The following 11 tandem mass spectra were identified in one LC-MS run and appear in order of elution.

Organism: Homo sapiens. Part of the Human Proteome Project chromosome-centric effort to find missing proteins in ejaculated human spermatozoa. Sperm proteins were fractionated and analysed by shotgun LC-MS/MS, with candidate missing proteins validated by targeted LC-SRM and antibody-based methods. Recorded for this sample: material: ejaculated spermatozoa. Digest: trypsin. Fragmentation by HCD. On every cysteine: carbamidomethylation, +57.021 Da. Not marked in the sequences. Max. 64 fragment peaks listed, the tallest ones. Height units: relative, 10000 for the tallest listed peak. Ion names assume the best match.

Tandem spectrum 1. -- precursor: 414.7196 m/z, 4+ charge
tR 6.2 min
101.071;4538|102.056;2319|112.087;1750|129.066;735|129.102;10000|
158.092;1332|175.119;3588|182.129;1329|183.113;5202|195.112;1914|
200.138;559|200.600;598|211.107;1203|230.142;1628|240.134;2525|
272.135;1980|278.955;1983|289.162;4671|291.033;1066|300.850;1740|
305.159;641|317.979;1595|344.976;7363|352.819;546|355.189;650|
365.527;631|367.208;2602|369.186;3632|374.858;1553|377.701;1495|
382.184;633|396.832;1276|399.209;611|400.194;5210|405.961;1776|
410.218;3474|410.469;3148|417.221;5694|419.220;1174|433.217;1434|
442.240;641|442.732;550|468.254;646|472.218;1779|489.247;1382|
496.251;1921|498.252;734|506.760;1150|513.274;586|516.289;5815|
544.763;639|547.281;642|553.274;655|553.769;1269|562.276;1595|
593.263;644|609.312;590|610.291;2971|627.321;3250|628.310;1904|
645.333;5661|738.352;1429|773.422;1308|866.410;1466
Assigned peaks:
101.071  a1
102.056  Imm-E
112.087  Imm-R-NH3
158.092  y1-NH3
175.119  y1
200.138  a2
200.600  y3-NH3 2+
211.107  b2-NH3
272.135  y2-NH3
289.162  y2
305.159  b5-H2O 2+
367.208  b3-NH3
369.186  b6-H2O 2+
399.209  y3-H2O
400.194  y3-NH3
410.218  parent-H2O 4+
410.469  parent-H2O 4+ iso1
417.221  y3
433.217  b7-H2O 2+
442.240  y7-H2O 2+
442.732  y7-NH3 2+
496.251  b4-NH3
506.760  y8-NH3 2+
513.274  b4
516.289  y4
562.276  b9-NH3 2+
609.312  b5-H2O
610.291  b5-NH3
627.321  b5
628.310  y5-NH3
645.333  y5
738.352  b6-NH3
773.422  y6
866.410  b7-NH3
Plausible peptides:
* QVRENQQKEVQNR (prob. 99%)

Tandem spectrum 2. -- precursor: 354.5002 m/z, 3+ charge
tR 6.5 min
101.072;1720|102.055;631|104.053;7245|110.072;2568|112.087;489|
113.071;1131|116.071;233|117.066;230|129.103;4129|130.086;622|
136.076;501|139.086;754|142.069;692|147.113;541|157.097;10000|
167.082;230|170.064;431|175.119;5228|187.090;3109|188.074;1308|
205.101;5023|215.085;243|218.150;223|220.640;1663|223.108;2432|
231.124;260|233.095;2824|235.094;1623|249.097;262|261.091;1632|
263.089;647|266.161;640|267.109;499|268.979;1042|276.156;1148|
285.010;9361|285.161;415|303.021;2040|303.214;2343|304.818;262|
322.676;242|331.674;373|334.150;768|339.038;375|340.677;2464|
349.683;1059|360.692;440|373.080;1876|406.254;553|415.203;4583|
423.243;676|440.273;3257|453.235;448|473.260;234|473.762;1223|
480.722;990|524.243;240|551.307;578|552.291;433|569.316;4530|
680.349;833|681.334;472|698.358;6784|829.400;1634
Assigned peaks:
102.055  Imm-E
104.053  Imm-M
110.072  Imm-H
112.087  Imm-R-NH3
175.119  y1
205.101  a2
215.085  b2-H2O
220.640  y3 2+
233.095  b2
235.094  internal MM-CO
249.097  internal EH-H2O
261.091  internal ME
263.089  internal MM
266.161  internal HK
267.109  internal EH
276.156  y4-H2O 2+
285.161  y4 2+
303.214  y2
340.677  y5-H2O 2+
349.683  y5 2+
415.203  y6 2+
423.243  y3-NH3
440.273  y3
480.722  y7 2+
524.243  internal EEHK
551.307  y4-H2O
552.291  y4-NH3
569.316  y4
680.349  y5-H2O
681.334  y5-NH3
698.358  y5
829.400  y6
Plausible peptides:
* TMMEEHKR (prob. 99%)

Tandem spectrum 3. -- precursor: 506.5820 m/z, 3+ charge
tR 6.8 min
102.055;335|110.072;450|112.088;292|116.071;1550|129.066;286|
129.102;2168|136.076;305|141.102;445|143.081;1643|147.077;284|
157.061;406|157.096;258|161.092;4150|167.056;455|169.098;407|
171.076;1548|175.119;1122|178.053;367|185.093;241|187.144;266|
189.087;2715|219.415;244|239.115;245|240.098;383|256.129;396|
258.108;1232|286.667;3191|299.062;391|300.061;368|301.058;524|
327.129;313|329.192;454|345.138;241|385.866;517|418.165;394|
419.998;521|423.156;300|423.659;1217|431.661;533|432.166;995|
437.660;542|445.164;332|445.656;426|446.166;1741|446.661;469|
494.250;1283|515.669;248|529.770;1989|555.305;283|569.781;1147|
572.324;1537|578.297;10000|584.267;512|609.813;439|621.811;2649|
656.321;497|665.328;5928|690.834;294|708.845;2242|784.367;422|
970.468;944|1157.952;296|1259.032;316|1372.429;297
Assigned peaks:
112.088  Imm-R-NH3
141.102  internal PA-CO
157.096  internal SP-CO
161.092  a2
169.098  internal PA
171.076  b2-H2O
175.119  y1
185.093  internal SP
189.087  b2
256.129  internal SPA
258.108  b3-H2O
286.667  y5 2+
329.192  y3
345.138  b4-H2O
494.250  y9 2+
529.770  y10 2+
555.305  y5-NH3
569.781  y11-NH3 2+
572.324  y5
578.297  y11 2+
584.267  internal PASVND
621.811  y12 2+
656.321  y13-H2O 2+
665.328  y13 2+
708.845  y14 2+
784.367  y7-NH3
970.468  y9-NH3
Plausible peptides:
* TSSSPASVNDSRGPR (prob. 99%)

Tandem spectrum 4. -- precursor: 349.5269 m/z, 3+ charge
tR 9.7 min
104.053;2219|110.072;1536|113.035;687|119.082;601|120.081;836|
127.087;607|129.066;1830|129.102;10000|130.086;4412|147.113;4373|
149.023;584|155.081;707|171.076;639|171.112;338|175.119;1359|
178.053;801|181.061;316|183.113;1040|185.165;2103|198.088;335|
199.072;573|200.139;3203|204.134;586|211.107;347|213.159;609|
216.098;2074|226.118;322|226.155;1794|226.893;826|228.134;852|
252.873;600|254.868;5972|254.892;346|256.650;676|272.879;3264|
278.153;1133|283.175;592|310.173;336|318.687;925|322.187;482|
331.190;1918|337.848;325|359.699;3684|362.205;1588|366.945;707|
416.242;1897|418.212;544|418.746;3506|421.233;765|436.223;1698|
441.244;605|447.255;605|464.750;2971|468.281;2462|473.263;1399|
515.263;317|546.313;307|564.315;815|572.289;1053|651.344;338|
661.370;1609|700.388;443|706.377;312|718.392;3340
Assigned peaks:
104.053  Imm-M
129.102  y1-H2O
130.086  y1-NH3
147.113  y1
198.088  b2-H2O
199.072  b2-NH3
216.098  b2
278.153  y2
283.175  internal GPK
322.187  y6-H2O 2+
331.190  y6 2+
359.699  y7 2+
416.242  y8 2+
418.212  y4-H2O
436.223  y4
464.750  y9-NH3 2+
473.263  y9 2+
515.263  internal PKGTM
564.315  y5
651.344  b7-NH3
661.370  y6
700.388  y7-H2O
718.392  y7
Plausible peptides:
* TNLGPKGTMK (prob. 99%)

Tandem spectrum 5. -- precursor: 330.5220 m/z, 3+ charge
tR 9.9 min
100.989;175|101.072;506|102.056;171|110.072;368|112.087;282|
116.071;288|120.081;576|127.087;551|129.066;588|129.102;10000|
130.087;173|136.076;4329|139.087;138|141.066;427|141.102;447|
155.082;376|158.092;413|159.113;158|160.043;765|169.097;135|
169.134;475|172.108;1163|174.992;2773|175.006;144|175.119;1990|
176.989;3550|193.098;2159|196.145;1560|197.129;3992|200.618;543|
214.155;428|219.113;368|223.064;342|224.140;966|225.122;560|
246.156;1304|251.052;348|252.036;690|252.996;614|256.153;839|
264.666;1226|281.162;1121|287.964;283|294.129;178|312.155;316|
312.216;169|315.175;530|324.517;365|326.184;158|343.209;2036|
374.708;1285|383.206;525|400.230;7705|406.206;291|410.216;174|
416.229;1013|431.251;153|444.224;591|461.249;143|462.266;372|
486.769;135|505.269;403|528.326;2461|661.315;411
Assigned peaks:
101.072  a1
112.087  Imm-R-NH3
127.087  internal GP-CO
136.076  Imm-Y
141.102  internal PA-CO
155.082  internal GP
158.092  y1-NH3
169.097  internal PA
172.108  y3 2+
175.119  y1
200.618  y4 2+
214.155  a2
224.140  b2-H2O
225.122  b2-NH3
246.156  y2
256.153  y5-NH3 2+
264.666  y5 2+
281.162  b3-H2O
315.175  b6-H2O 2+
324.517  parent-H2O 3+
326.184  y3-NH3
343.209  y3
374.708  y7 2+
383.206  y4-NH3
400.230  y4
406.206  internal GYKG
431.251  y8 2+
444.224  b4-H2O
528.326  y5
Plausible peptides:
* QLGYKGPAR (prob. 99%)

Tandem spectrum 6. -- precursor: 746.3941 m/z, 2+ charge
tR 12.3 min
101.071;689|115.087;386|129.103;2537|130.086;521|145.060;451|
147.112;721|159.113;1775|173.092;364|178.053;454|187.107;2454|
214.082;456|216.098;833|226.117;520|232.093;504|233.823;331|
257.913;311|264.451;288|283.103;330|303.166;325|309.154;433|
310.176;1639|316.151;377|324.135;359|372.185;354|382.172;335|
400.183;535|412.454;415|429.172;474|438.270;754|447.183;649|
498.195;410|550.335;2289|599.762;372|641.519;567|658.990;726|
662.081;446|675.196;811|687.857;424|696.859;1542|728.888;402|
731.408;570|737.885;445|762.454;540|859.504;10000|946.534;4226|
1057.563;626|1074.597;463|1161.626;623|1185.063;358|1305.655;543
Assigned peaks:
101.071  Imm-Q
129.103  y1-H2O
130.086  y1-NH3
145.060  internal SG
147.112  y1
159.113  a2
187.107  b2
214.082  internal SGS-H2O
216.098  internal SQ
226.117  b3-H2O
232.093  internal SGS
309.154  internal PPN
310.176  y2
400.183  b5-H2O
438.270  y3
550.335  internal PPNLK
687.857  y13-H2O 2+
696.859  y13 2+
737.885  parent-NH3 2+
762.454  y6
859.504  y7
946.534  y8
1057.563  y9-NH3
1074.597  y9
1161.626  y10
Plausible peptides:
* VSGSSQSPPNLKYK (prob. 99%)

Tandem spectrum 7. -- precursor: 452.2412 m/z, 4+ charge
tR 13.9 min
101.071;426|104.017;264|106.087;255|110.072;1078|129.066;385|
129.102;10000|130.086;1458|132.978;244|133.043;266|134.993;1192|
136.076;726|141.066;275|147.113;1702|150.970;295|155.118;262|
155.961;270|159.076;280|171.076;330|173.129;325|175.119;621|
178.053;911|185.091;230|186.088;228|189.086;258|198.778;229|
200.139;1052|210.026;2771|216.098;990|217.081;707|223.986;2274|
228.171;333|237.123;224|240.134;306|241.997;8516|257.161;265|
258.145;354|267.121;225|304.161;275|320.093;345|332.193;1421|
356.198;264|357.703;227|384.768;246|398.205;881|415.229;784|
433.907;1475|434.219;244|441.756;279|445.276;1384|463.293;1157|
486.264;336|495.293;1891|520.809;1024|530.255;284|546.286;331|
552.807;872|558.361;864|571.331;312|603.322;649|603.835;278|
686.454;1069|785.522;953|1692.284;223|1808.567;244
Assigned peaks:
101.071  Imm-Q
129.102  y1-H2O
130.086  y1-NH3
147.113  y1
200.139  b2
257.161  y2-H2O
258.145  y2-NH3
320.093  internal DGM[+15.9949]
332.193  y3
398.205  b4-NH3
415.229  b4
445.276  y4
463.293  y9-CH4SO 2+
486.264  b5
495.293  y9 2+
520.809  y10-CH4SO 2+
552.807  y10 2+
558.361  y5
686.454  y6
785.522  y7
Plausible peptides:
* AKTNADTDGM[+15.9949]VKILGQK (prob. 99%)

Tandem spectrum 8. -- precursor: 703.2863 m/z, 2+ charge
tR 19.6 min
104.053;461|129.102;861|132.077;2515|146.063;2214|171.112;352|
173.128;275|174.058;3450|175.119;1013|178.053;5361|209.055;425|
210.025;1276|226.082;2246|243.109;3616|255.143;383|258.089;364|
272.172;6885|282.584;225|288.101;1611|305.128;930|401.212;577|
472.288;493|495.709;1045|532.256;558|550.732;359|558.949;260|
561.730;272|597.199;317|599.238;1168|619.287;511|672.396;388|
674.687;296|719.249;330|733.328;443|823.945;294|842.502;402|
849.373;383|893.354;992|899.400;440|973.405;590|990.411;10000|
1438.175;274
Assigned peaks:
104.053  Imm-M
146.063  a1
174.058  b1
175.119  y1
243.109  internal NQ
255.143  y2-NH3
258.089  internal PC
272.172  y2
288.101  b2
401.212  y3
495.709  y8 2+
532.256  y4
550.732  y9-H2O 2+
619.287  y5
719.249  internal PCNSME
733.328  y6
893.354  y7
990.411  y8
Plausible peptides:
* [+42.0106]-MNQPCNSMEPR (prob. 99%)

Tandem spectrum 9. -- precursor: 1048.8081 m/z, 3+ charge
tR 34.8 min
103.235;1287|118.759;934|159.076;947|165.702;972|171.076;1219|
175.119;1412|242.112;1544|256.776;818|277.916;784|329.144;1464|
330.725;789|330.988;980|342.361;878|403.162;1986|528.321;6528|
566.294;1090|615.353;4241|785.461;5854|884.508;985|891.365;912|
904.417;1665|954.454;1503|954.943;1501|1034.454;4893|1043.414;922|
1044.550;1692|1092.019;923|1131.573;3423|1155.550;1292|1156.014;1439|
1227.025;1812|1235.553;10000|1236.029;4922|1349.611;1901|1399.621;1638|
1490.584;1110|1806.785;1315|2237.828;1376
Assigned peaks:
159.076  b2
175.119  y1
242.112  b3-H2O
329.144  b4-H2O
403.162  internal ICE
528.321  y4
566.294  y10 2+
615.353  y5
785.461  y7
884.508  y8
954.454  y17 2+
1034.454  y18 2+
1044.550  y9
1131.573  y10
1155.550  y20 2+
1227.025  y21-NH3 2+
1235.553  y21 2+
1399.621  y24 2+
Plausible peptides:
* ASTSTNICELCTCGDETLSCVGLSPKQR (prob. 90%)

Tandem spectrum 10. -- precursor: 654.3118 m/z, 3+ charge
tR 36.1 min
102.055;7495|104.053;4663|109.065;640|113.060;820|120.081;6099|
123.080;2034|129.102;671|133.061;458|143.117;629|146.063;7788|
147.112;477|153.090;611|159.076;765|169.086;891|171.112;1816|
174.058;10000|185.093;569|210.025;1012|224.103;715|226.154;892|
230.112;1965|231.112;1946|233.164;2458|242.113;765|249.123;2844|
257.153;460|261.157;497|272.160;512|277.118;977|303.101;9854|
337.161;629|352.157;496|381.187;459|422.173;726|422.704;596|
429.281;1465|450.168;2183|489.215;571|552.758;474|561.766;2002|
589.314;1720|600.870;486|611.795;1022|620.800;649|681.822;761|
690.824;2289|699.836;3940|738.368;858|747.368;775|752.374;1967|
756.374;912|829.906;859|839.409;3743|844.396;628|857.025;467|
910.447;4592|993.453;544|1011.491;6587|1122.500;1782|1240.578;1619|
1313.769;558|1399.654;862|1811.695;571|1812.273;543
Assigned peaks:
102.055  Imm-E
104.053  Imm-M
120.081  Imm-F
129.102  y1-H2O
143.117  internal LG-CO
146.063  a1
147.112  y1
159.076  internal GT
171.112  internal LG
174.058  b1
226.154  internal PK
230.112  internal TQ
233.164  internal FL-CO
249.123  internal EF-CO
261.157  internal FL
272.160  internal LGT
277.118  internal EF
303.101  b2
422.173  a3
429.281  y4
450.168  b3
561.766  y10-NH3 2+
589.314  y5
611.795  y11-H2O 2+
620.800  y11 2+
690.824  y13-H2O 2+
699.836  y13 2+
747.368  y14-H2O 2+
752.374  y6
756.374  y14 2+
829.906  y15 2+
839.409  y7
910.447  y8
1011.491  y9
1122.500  b10
1240.578  y11
Plausible peptides:
* [+42.0106]-MEFLGTTQTASYCGPKK (prob. 99%)

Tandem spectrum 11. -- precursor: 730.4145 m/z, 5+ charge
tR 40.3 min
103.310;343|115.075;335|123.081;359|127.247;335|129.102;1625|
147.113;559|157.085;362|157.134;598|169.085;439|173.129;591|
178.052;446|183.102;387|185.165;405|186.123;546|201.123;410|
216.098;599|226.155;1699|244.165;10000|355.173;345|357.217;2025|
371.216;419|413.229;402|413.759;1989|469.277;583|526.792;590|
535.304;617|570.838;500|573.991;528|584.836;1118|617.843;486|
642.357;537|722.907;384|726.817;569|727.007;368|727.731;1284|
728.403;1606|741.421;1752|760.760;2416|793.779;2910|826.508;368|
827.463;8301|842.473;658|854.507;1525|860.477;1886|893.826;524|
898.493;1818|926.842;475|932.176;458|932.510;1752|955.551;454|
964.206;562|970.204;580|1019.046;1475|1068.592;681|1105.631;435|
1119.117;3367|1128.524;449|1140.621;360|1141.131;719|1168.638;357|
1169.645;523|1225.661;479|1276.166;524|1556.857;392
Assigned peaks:
129.102  y1-H2O
147.113  y1
173.129  internal VT-CO
201.123  internal VT
216.098  internal TN
226.155  y2-H2O
244.165  y2
371.216  b6 2+
469.277  b8-H2O 2+
526.792  b9-NH3 2+
535.304  b9 2+
584.836  b10 2+
642.357  b5
726.817  parent-H2O 5+
727.007  parent-NH3 5+
727.731  y19 3+
741.421  b6
760.760  y20 3+
793.779  y21 3+
826.508  a7
827.463  y22 3+
854.507  b7
860.477  y23 3+
898.493  y24 3+
932.176  y25 3+
955.551  b8
1140.621  y20 2+
1141.131  y20 2+ iso1
Plausible peptides:
* [+42.0106]-SKRDIVLTNVTVVQLLRQPCPVTRAPPPPEPK (prob. 90%)